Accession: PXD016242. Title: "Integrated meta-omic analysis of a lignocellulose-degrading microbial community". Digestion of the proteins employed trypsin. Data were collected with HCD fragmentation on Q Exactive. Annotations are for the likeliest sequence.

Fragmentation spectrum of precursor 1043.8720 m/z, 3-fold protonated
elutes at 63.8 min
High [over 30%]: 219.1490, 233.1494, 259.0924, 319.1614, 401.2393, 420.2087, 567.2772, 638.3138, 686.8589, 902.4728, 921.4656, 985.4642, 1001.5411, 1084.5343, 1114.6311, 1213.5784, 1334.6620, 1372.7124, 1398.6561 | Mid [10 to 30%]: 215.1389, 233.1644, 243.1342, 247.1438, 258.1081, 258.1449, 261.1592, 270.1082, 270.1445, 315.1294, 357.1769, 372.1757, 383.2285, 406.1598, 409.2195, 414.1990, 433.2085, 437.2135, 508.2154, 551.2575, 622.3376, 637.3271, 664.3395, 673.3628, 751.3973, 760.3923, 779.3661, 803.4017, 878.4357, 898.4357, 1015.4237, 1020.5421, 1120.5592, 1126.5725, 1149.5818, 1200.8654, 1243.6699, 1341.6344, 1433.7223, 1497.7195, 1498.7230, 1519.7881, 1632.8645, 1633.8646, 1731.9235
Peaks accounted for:
420.2087 y4+
567.2772 y5+
686.8589 b13++
1398.6561 y13+
1001.5411 b10+
985.4642 y9+
638.3138 y6+
1334.6620 y13-CH4SO+
319.1614 y3+
902.4728 b9+
1084.5343 y10+
1114.6311 b11+
1372.7124 b13+
1213.5784 y11+
259.0924 internal EE
921.4656 y9-CH4SO+
219.1490 a2+
751.3973 y7+
760.3923 b14++
215.1389 internal IE-CO
243.1342 internal IE
1519.7881 b14+
1498.7230 y14+ isotope
1633.8646 b15+ isotope
1497.7195 y14+
414.1990 internal VGQE
1243.6699 b12+
357.1769 internal QEV
247.1438 b2+
258.1081 internal QE
1632.8645 b15+
1731.9235 b16+
1149.5818 y11-CH4SO+
1020.5421 y10-CH4SO+
406.1598 internal EEF
622.3376 b12++
315.1294 internal GQE
803.4017 b8+
261.1592 internal FL
433.2085 b4+
372.1757 internal IEE
233.1644 internal FL-CO
1341.6344 y12+
898.4357 y8+
1433.7223 y27-NH3++
Match: VFGEAGNKVVIEEFLVGQEVSM(+15.99)LAFTDGK (99%)
PTMs: oxidation on M22; Elemental formula: C141H221N33O45S; Error: +6.4 ppm; Explained intensity: 80%; Cleavages seen: 21 of 28; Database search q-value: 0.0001; Protein's organism: Acetivibrio thermocellus; Measured neutral mass: 3128.594 Da; Residues whose order the peaks leave open: V1-F2, G3-E4, A5-K8, D27-K29